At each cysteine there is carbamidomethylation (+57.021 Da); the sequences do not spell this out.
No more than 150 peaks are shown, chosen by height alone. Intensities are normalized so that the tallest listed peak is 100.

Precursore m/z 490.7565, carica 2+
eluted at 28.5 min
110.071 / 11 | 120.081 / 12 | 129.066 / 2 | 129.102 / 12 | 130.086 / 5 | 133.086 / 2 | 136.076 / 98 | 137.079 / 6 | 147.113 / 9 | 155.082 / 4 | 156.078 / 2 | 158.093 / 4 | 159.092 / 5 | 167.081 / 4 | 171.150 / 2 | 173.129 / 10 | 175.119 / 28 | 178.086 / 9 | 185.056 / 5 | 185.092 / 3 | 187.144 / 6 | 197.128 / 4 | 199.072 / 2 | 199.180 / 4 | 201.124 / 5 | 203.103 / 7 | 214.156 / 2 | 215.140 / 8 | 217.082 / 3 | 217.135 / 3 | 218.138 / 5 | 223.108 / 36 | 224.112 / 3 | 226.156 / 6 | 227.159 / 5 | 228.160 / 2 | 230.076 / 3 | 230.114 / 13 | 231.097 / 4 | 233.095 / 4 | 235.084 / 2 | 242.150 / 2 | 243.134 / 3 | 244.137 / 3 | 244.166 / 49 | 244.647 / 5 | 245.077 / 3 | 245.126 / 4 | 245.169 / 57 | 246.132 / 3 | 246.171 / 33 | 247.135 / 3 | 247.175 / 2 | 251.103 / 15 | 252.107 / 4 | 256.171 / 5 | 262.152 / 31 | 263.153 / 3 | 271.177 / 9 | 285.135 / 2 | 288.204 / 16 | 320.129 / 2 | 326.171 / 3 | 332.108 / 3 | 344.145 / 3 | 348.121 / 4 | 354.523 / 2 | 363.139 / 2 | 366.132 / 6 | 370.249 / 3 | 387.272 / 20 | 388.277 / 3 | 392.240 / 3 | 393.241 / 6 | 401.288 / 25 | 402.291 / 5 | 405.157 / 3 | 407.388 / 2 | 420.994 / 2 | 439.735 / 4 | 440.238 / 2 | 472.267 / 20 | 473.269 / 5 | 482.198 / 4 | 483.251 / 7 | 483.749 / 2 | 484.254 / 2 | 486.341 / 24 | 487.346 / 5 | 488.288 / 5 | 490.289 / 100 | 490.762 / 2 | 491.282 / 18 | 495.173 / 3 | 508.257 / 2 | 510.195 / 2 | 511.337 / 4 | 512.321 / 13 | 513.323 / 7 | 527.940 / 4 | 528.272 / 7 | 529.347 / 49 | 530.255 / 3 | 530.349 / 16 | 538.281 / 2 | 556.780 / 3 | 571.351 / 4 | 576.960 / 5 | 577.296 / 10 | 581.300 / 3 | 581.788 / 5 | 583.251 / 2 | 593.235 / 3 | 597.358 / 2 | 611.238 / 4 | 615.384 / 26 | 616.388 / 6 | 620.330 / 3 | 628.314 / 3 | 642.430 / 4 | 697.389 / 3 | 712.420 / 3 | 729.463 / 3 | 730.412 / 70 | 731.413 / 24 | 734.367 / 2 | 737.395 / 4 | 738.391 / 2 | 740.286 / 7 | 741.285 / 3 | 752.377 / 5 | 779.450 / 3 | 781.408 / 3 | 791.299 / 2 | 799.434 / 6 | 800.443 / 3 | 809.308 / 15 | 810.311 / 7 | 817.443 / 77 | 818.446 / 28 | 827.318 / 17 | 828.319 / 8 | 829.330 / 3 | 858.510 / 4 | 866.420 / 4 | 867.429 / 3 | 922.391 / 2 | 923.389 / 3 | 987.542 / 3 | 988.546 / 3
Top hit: YSDEVVLR
Probability: 0.99
PTMs: none
Chemical formula: C43H69N11O15
Calculated mass: 979.4975 Da
Explained intensity: 38%
Bond coverage: 7 of 7
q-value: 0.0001
Order not shown by the fragments: none
Ion assignments: 136.076 (Imm-Y), 137.079 (Imm-Y iso1), 158.093 (y1-17), 175.119 (y1), 217.082 (internal-DE-28), 223.108 (a2), 224.112 (a2 iso1), 233.095 (b2-18), 245.077 (internal-DE), 251.103 (b2), 252.107 (b2 iso1), 271.177 (y2-17), 288.204 (y2), 332.108 (internal-SDE), 344.145 (internal-DEV), 348.121 (b3-18), 366.132 (b3), 370.249 (y3-17), 387.272 (y3), 388.277 (y3 iso1), 486.341 (y4), 487.346 (y4 iso1), 495.173 (b4), 615.384 (y5), 616.388 (y5 iso1), 730.412 (y6), 731.413 (y6 iso1), 799.434 (y7-18), 800.443 (y7-18 iso1), 817.443 (y7), 818.446 (y7 iso1)

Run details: Cleavage enzyme: trypsin. Which instrument and fragmentation? LTQ Orbitrap and HCD.